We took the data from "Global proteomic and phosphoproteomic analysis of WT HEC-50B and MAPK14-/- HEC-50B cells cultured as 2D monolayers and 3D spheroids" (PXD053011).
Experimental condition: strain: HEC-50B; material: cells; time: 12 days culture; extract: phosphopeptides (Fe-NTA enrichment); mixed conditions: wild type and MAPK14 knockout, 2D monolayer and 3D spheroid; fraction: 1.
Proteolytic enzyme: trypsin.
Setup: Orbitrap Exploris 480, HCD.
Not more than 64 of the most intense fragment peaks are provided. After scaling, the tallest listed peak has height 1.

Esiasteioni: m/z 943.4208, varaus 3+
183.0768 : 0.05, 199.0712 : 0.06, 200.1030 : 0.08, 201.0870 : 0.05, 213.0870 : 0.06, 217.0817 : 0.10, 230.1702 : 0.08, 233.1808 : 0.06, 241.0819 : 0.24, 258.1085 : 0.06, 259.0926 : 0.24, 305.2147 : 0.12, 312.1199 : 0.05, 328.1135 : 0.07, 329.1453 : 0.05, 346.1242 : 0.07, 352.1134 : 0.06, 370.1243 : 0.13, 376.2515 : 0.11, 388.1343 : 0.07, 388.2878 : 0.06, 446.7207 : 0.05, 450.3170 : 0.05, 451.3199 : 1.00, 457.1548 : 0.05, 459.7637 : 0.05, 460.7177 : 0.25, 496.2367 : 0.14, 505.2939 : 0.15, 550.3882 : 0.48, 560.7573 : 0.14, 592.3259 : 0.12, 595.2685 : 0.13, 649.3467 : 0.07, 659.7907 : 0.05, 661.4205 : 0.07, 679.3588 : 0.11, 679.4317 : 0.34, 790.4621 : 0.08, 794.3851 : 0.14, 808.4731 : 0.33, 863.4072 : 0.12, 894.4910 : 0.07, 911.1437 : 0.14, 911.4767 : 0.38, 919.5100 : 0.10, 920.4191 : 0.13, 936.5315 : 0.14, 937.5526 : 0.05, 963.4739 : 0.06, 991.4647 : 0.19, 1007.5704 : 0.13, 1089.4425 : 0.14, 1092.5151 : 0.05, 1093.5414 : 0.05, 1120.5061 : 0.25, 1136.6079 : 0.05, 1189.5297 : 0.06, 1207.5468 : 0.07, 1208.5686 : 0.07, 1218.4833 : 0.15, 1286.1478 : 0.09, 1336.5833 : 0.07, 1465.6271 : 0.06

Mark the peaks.
183.0768 = internal AE-18, 199.0712 = internal ES-18, 200.1030 = internal AQ, 201.0870 = internal AE, 217.0817 = internal ES, 241.0819 = internal EE-18, 258.1085 = internal QE, 259.0926 = internal EE, 305.2147 = cleaved tag, 328.1135 = internal ESE-18, 329.1453 = internal EAQ, 346.1242 = internal ESE, 370.1243 = internal EEE-18, 376.2515 = b1, 388.1343 = internal EEE, 451.3199 = y1, 459.7637 = y5-18^2+, 505.2939 = b2, 550.3882 = y2, 592.3259 = b3, 661.4205 = y3-18, 679.3588 = b4, 679.4317 = y3, 790.4621 = y4-18, 794.3851 = b5, 808.4731 = y4, 863.4072 = b6-98, 919.5100 = y5-17, 920.4191 = b7-98, 936.5315 = y5, 991.4647 = b8-98, 1007.5704 = y6, 1089.4425 = b8, 1120.5061 = b9-98, 1136.6079 = y7, 1207.5468 = b10-98, 1218.4833 = b9, 1336.5833 = b11-98, 1465.6271 = b12-98

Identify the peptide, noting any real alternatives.
[TMTpro]-AESSDS[Phospho]GAESEEEEAQEEVK[TMTpro]
Assignment confidence: secure, 99%

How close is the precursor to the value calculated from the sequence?
Calculated m/z 943.4212 implies an error of -0.4 ppm.